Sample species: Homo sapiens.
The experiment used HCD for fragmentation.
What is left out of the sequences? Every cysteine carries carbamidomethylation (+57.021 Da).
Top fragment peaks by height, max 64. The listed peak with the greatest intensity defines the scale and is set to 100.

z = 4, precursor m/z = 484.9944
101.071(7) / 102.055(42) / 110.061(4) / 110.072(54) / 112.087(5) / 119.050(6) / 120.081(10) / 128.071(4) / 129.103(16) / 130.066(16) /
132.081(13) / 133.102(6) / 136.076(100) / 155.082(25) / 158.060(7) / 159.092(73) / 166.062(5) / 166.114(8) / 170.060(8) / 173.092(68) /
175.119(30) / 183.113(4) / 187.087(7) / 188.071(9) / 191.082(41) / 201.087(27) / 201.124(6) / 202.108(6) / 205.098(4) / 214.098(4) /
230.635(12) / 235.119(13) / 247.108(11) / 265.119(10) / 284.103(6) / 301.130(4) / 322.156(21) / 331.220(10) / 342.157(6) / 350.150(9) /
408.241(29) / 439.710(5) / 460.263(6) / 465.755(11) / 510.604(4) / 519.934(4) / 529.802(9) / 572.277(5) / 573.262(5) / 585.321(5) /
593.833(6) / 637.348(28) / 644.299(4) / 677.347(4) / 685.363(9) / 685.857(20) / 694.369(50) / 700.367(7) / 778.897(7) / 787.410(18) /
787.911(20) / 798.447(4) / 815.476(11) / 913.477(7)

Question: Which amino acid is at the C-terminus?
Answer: It is arginine (R).

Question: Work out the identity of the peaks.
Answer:
imm Q	101.07
imm E	102.06
imm R-NH3	112.09
imm Y	136.08
imm W	159.09
y2²⁺	166.11
a2	173.09
y1	175.12
b2	201.09
y3²⁺	230.64
int WN	301.13
int YW-CO	322.16
y2	331.22
int YW	350.15
y6²⁺	408.24
y3	460.26
y7²⁺	465.76
y8²⁺	529.80
y4-NH3	572.28
y9-NH3²⁺	585.32
y9²⁺	593.83
y10²⁺	637.35
y5-NH3	685.36
y11-NH3²⁺	685.86
y11²⁺	694.37
y12-NH3²⁺	778.90
y12²⁺	787.41
y12²⁺ M+1	787.91
y6-NH3	798.45
y6	815.48
y7-NH3	913.48

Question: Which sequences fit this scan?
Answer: AEYWNSQKDLLEQ(+0.98)RR
Confidence: almost certain

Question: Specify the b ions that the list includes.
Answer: b2.

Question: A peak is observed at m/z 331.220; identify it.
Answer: Peak at m/z 331.220, assigned y2: the last 2 residues (RR), charge 1+.

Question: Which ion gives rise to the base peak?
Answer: m/z 136.076, ion imm Y, the immonium ion of tyrosine.